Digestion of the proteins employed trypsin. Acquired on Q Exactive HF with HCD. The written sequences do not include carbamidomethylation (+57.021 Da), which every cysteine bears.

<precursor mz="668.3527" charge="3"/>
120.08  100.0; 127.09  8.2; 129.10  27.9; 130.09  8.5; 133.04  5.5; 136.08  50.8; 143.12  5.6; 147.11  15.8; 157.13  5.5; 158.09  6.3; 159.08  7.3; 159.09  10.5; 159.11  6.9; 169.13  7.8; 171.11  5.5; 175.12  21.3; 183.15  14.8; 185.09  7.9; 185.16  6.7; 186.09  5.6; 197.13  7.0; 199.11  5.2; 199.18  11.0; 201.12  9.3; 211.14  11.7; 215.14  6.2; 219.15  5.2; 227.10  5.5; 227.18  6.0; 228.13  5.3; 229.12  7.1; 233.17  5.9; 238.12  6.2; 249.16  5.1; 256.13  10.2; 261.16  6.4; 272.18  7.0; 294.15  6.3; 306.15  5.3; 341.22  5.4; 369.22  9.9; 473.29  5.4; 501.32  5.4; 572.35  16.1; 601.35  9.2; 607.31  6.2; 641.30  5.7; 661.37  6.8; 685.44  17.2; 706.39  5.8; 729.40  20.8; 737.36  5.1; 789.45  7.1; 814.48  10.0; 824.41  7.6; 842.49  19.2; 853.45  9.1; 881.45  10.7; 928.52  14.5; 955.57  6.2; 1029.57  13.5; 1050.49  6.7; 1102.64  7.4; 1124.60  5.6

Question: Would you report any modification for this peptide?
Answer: Yes. Modification entry: oxidation on M8.

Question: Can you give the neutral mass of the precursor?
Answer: Using (m/z − 1.00728) × 3, the mass is 2002.036 Da.

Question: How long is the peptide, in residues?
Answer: 17 residues long.

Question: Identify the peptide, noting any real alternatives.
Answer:
#1 QAQQANIM(ox)FLIQQANLR (confidence 99%)

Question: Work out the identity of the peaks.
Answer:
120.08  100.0 [F immonium]; 127.09  8.2 [?]; 129.10  27.9 [?]; 130.09  8.5 [?]; 133.04  5.5 [?]; 136.08  50.8 [?]; 143.12  5.6 [?]; 147.11  15.8 [?]; 157.13  5.5 [?]; 158.09  6.3 [y1-NH3]; 159.08  7.3 [?]; 159.09  10.5 [?]; 159.11  6.9 [?]; 169.13  7.8 [?]; 171.11  5.5 [?]; 175.12  21.3 [y1]; 183.15  14.8 [?]; 185.09  7.9 [?]; 185.16  6.7 [?]; 186.09  5.6 [?]; 197.13  7.0 [?]; 199.11  5.2 [?]; 199.18  11.0 [?]; 201.12  9.3 [?]; 211.14  11.7 [?]; 215.14  6.2 [?]; 219.15  5.2 [?]; 227.10  5.5 [?]; 227.18  6.0 [?]; 228.13  5.3 [?]; 229.12  7.1 [?]; 233.17  5.9 [?]; 238.12  6.2 [?]; 249.16  5.1 [?]; 256.13  10.2 [?]; 261.16  6.4 [?]; 272.18  7.0 [?]; 294.15  6.3 [?]; 306.15  5.3 [?]; 341.22  5.4 [?]; 369.22  9.9 [?]; 473.29  5.4 [y4]; 501.32  5.4 [?]; 572.35  16.1 [?]; 601.35  9.2 [y5]; 607.31  6.2 [?]; 641.30  5.7 [b6]; 661.37  6.8 [?]; 685.44  17.2 [?]; 706.39  5.8 [?]; 729.40  20.8 [y6]; 737.36  5.1 [b7-NH3]; 789.45  7.1 [?]; 814.48  10.0 [?]; 824.41  7.6 [?]; 842.49  19.2 [y7]; 853.45  9.1 [?]; 881.45  10.7 [?]; 928.52  14.5 [?]; 955.57  6.2 [y8]; 1029.57  13.5 [?]; 1050.49  6.7 [?]; 1102.64  7.4 [y9]; 1124.60  5.6 [?]